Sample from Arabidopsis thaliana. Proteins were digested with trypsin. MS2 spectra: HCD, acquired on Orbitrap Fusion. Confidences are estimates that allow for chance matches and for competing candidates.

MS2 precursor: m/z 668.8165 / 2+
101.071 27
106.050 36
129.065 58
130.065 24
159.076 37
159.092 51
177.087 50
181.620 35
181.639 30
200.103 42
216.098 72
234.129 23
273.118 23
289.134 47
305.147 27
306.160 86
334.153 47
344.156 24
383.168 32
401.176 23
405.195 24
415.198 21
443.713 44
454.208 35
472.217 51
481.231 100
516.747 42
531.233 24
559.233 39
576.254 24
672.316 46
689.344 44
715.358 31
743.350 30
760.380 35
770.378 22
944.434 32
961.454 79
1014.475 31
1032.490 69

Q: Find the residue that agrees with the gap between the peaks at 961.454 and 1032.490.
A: The spacing comes out at 71.036. That corresponds to alanine (A), residue mass 71.037.

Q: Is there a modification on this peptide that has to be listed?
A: Negative.

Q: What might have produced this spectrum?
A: WFAGNLASGGAAGAS, very strong

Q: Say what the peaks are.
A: a2 at 306.160, b10 at 961.454, y3-H2O at 216.098, b11 at 1032.490, AG internal at 129.065, imm. W at 159.092, y7-H2O at 472.217, y2 at 177.087, b2 at 334.153, b6-NH3 at 672.316, b6 at 689.344, GAA internal at 200.103, b5-NH3 at 559.233, y2-H2O at 159.076, y1 at 106.050, b7 at 760.380, b10-NH3 at 944.434, b11-H2O at 1014.475, b7-NH3 at 743.350, y4 at 305.147, AG-CO internal at 101.071, b3 at 405.195, b5 at 576.254, ASGG internal at 273.118, y6-H2O at 415.198

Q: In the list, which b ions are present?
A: b2, b3, b5, b6, b7, b10 and b11.

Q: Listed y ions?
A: y1, y2 and y4.